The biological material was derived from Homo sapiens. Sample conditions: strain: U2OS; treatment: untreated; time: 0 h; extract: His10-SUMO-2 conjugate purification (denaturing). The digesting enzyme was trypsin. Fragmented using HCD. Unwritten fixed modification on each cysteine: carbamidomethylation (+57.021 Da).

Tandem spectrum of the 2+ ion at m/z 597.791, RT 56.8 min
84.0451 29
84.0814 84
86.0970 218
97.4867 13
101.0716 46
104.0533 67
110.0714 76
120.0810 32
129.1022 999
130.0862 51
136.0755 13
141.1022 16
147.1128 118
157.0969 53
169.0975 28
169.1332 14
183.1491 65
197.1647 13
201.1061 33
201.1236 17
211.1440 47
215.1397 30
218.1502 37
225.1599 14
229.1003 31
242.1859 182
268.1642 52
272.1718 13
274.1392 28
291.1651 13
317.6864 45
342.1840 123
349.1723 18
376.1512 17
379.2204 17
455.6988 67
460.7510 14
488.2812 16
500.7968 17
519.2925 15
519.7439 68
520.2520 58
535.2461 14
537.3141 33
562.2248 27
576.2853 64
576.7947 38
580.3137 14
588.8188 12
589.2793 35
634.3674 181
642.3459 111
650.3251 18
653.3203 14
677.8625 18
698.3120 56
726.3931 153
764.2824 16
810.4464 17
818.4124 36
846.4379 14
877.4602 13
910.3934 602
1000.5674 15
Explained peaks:
y1+ 147.1128
y3+ 349.1723
y4+ 535.2461
y5+ 698.3120
y7+ 910.3934
y7++ 455.6988
y8++ 519.7439
b1+ 157.0969
y1-NH3+ 130.0862
b2-NH3+ 268.1642
a1+ 129.1022
prec-NH3++ 589.2793
internal PDY 376.1512
internal PDYW 562.2248
internal PDYWSD 764.2824
immonium K-NH3 84.0814
immonium L/I 86.0970
immonium Y 136.0755
Best match: (+43.01)-LKPDYWSDK
Probability: 0.99
Modified residues: carbamylation on the N-terminus
Theoretical neutral mass: 1193.5717 Da
Organism: Homo sapiens
Residues the ladder does not order: P3-D4, S7-D8